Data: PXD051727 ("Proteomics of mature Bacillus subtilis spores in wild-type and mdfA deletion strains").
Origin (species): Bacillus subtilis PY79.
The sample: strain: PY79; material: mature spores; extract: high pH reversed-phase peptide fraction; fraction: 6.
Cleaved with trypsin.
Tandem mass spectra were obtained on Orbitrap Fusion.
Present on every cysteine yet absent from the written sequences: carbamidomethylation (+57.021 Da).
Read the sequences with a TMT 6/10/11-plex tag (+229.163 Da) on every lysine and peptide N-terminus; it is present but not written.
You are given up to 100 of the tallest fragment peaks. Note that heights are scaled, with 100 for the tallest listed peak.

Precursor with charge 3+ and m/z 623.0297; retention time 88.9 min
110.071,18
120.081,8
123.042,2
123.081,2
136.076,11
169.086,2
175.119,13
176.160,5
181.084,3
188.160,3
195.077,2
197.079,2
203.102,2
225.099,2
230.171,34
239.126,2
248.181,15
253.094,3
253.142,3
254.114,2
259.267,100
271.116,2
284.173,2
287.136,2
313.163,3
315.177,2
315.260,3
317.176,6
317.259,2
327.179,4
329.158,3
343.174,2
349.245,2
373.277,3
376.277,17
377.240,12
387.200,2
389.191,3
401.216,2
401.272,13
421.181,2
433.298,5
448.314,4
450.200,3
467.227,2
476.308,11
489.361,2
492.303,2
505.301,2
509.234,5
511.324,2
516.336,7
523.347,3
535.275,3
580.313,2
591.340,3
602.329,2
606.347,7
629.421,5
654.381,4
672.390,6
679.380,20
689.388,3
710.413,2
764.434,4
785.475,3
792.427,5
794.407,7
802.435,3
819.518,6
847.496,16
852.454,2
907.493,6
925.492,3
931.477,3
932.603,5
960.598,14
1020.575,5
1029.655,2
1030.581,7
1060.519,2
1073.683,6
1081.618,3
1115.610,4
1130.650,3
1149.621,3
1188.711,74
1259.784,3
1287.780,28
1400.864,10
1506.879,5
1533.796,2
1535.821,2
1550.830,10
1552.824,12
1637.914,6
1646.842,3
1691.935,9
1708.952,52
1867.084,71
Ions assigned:
- y1, 175.119
- y3, 467.227
- y4, 580.313
- y5, 679.380
- y6, 794.407
- y7, 907.493
- y8, 1020.575
- y9, 1149.621
- y10, 1506.879
- b4, 960.598
- b5, 1073.683
- b6, 1188.711
- b7, 1287.780
- b8, 1400.864
- y2-NH3, 287.136
- y3-NH3, 450.200
- y6-NH3++, 389.191
- a3, 819.518
- a4, 932.603
- a7, 1259.784
- p, 1867.084
- imm. Y, 136.076
- tag ion, 230.171
Putative IDs:
- MKELIDVLYER | 99%
Formula: C79[13C]8H145N17[15N]2O23S | Intensity explained: 40% | Bond coverage: 9 of 10 | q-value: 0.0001 | Protein: Carboxypeptidase 1 (ypwA, P50848) | Residues: 63-73